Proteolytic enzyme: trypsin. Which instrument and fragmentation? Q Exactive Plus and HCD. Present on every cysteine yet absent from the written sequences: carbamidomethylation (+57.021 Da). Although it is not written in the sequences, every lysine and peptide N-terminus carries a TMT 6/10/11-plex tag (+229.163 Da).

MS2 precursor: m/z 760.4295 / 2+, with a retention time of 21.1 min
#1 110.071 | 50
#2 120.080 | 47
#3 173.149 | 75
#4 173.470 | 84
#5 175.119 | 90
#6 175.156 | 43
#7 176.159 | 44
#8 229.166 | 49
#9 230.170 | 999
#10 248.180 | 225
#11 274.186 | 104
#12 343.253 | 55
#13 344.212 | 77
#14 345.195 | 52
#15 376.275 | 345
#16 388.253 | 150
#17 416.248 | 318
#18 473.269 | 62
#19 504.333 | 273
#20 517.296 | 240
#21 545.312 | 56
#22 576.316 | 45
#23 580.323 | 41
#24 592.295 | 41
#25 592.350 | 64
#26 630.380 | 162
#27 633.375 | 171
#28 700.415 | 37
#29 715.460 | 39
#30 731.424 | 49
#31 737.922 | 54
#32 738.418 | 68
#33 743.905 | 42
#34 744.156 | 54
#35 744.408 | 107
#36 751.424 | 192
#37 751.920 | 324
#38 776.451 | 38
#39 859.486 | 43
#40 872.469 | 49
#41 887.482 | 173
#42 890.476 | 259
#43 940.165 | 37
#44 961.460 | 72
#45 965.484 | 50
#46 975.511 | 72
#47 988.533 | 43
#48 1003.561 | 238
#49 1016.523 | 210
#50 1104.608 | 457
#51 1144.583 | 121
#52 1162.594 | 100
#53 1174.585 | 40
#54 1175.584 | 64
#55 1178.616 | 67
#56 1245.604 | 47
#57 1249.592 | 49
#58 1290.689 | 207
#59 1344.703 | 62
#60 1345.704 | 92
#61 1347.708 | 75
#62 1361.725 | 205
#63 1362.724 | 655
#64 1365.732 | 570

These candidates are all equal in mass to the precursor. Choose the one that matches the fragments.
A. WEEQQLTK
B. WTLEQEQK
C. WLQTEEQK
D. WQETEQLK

Candidate B: WTLEQEQK. Matched b and y ion counts: 4 for A, 12 for B, 8 for C and 4 for D.

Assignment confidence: 99%
Fragment annotation: 230.170 = intact tag | 1104.608 = y7 | 376.275 = y1 | 751.920 = prec-17(2+) | 416.248 = b1 | 504.333 = y2 | 890.476 = y5 | 517.296 = b2 | 1003.561 = y6 | 1016.523 = b6 | 751.424 = prec-18(2+) | 887.482 = b5 | 633.375 = y3 | 630.380 = b3 | 388.253 = a1 | 1144.583 = b7 | 744.408 = y4-17 | 872.469 = y5-18 | 859.486 = a5 | 988.533 = a6